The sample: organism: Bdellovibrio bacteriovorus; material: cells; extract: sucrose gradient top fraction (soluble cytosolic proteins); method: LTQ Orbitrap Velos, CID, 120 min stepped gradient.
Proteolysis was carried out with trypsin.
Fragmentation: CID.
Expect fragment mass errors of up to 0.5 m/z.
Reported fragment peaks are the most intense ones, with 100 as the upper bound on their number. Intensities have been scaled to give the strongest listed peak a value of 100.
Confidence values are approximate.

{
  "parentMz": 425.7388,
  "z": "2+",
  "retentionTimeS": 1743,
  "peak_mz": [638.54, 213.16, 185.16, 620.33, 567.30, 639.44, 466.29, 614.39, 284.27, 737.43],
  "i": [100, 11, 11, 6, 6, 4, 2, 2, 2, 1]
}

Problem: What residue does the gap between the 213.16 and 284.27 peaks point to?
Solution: Gap: 71.11 | Match: alanine (A) | Residue mass: 71.04

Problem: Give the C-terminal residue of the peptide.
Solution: K = lysine.

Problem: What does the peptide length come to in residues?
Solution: Its length is 8 residues.

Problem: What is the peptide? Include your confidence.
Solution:
1. LVATTM(ox)AK (prob. 0.99)

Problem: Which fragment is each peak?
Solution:
466.29	y4
567.30	y5
638.54	y6
737.43	y7
213.16	b2
284.27	b3
620.33	y6-H2O
185.16	a2
639.44	y6 13C

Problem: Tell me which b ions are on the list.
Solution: b2 and b3.